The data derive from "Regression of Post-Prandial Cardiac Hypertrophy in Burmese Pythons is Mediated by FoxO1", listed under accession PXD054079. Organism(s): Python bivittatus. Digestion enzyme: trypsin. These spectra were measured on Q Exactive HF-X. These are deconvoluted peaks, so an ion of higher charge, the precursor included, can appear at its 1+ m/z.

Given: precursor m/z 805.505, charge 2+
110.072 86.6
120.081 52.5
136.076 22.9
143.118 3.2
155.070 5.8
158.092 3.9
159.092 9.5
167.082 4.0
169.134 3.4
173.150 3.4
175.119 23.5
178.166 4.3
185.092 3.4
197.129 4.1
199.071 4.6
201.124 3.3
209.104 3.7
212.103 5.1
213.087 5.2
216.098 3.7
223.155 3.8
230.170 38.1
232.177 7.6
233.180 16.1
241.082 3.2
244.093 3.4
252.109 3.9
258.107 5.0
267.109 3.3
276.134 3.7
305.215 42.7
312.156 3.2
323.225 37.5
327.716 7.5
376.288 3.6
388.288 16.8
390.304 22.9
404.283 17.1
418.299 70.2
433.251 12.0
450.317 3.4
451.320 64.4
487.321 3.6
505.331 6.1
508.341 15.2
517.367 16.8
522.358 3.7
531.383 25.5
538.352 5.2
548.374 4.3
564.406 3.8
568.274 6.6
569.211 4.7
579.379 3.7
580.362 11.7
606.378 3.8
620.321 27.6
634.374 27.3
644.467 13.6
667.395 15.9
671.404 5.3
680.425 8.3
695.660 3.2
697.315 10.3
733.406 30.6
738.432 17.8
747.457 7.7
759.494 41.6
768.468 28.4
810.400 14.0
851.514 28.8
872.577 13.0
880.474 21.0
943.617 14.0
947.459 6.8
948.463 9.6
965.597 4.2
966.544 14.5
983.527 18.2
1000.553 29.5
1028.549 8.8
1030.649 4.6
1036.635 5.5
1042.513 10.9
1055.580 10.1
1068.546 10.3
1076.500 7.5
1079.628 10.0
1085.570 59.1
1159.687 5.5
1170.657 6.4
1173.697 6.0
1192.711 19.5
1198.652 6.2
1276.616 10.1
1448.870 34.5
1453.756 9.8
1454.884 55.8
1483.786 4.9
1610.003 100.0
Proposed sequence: [TMTpro]-ILLDIASEK[TMTpro], 0.99
Modified residues: a TMTpro tag on the N-terminus and a TMTpro tag on K9; Elemental formula: C61[13C]14H130N12[15N]4O21; Theoretical neutral mass: 1608.9948 Da; Matched intensity: 34%; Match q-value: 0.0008; Protein's organism: Python bivittatus; Precursor neutral mass: 1608.995 Da; Peptide ends: one end was not made by the enzyme
Fragment matches:
ion	m/z
tag ion	305.215
a1	390.304
b1	418.299
y1	451.320
b2	531.383
y2	580.362
b3	644.467
y3	667.395
y4	738.432
b4	759.494
y5	851.514
b5	872.577
b6	943.617
y6	966.544
b7	1030.649
y7	1079.628
b8	1159.687
y8	1192.711
parent	1610.003